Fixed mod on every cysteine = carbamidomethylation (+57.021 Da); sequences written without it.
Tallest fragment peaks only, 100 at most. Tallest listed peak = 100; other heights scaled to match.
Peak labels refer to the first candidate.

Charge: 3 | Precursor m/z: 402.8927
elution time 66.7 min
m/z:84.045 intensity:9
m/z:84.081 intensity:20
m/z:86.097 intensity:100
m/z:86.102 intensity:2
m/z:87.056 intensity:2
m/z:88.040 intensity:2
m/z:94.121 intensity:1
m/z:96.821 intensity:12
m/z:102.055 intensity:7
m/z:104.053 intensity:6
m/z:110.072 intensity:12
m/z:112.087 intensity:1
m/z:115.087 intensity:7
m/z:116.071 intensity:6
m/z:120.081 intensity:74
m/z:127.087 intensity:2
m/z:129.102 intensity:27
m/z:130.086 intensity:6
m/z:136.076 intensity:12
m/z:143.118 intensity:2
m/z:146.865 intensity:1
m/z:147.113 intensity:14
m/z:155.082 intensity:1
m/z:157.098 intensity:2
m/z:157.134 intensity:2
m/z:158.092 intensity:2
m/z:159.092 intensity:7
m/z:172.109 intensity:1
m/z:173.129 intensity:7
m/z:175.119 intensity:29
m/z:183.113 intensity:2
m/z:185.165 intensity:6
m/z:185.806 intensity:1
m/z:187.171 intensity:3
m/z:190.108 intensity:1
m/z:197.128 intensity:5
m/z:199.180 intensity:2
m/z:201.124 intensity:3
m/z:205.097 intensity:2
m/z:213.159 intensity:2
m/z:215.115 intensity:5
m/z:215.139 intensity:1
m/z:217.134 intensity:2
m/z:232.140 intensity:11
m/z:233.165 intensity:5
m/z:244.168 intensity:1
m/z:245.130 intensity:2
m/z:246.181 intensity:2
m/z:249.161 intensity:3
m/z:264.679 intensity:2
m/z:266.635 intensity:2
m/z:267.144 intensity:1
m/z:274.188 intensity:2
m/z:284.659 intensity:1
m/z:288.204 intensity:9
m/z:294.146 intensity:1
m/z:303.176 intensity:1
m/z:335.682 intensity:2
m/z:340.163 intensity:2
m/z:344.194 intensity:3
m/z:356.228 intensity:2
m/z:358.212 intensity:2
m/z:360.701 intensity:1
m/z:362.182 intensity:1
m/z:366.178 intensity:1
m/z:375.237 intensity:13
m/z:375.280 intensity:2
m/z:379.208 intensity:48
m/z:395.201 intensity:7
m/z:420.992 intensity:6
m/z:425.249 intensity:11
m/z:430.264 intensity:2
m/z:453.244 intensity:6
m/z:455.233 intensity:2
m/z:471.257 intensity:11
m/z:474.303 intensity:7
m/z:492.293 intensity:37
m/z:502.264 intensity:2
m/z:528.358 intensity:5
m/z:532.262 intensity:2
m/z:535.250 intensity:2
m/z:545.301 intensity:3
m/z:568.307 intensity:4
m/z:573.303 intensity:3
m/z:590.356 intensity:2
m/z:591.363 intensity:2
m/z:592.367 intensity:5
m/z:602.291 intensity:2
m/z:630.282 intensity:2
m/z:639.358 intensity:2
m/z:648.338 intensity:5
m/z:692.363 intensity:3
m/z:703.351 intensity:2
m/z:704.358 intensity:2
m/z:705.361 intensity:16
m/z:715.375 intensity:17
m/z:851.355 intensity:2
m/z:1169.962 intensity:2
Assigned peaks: y1 (175.119); y2 (232.140); y3 (379.208); y3++ (190.108); y4 (492.293); y5 (639.358); b4 (356.228); b5 (471.257); b6 (568.307); b6++ (284.659); b7 (715.375); y1-NH3 (158.092); y2-NH3 (215.115); y3-NH3 (362.182); b5-H2O (453.244); int FG (205.097); int PF-CO (217.134); int PF (245.130); int PFI (358.212); immonium K-NH3 (84.081); immonium L/I (86.097); immonium D (88.040); immonium R-NH3 (112.087); immonium F (120.081)
Leading candidate: LKGGDPFIFGR 0.99
Modifications: none | Theoretical neutral mass: 1205.6557 Da | Mass error: +0.5 ppm | Species: Escherichia coli | Order not shown by the fragments: L1-G4

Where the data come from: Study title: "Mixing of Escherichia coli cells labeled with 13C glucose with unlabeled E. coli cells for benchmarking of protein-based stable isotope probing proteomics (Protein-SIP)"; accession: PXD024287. The biological source of the sample is Escherichia coli. Conditions of this sample: strain: K-12; material: cell pellet; medium: M9 minimal medium with glucose. For digestion, trypsin was used. The instrument was Q Exactive Plus, and the fragmentation method was HCD.